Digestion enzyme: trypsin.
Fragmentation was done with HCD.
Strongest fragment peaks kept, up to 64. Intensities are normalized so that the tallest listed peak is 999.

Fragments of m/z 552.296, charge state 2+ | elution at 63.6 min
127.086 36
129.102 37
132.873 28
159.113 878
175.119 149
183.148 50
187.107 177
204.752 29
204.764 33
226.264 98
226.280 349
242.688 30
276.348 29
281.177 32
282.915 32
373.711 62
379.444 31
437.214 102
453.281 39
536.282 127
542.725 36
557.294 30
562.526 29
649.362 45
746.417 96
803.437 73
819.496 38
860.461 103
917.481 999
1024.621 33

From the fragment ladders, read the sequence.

For the precursor at m/z 552.296 in charge state 2+, the neutral mass is 1102.577 Da.

y series, C-terminal residue first, counted from water plus a proton (19.018):
y1 175.119: +156.101 = R
y3 437.214: +262.095 = a mass that would fit D + F, or M + M
y4 536.282: +99.068 = V
y5 649.362: +113.080 = L/I
y6 746.417: +97.055 = P
y7 803.437: +57.020 = G
y8 860.461: +57.024 = G
y9 917.481: +57.020 = G
The whole peptide (MH+) lies 186.10 above the last y ion, matching a mass that would fit S + V

The steps fix <186.10>GGGPLV<262.095>R, where a mass stands for residues that they leave open. L = Leu or Ile.

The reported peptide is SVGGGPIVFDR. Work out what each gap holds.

Gap 186.10 -> SV (186.100)
Gap 262.095 -> FD (262.095)
Peptide mass: 1102.577 Da (calculated).

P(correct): 0.99
Assigned peaks:
175.119 → y1
437.214 → y3
536.282 → y4
649.362 → y5
746.417 → y6
373.711 → y6^2
803.437 → y7
860.461 → y8
917.481 → y9
187.107 → b2
159.113 → a2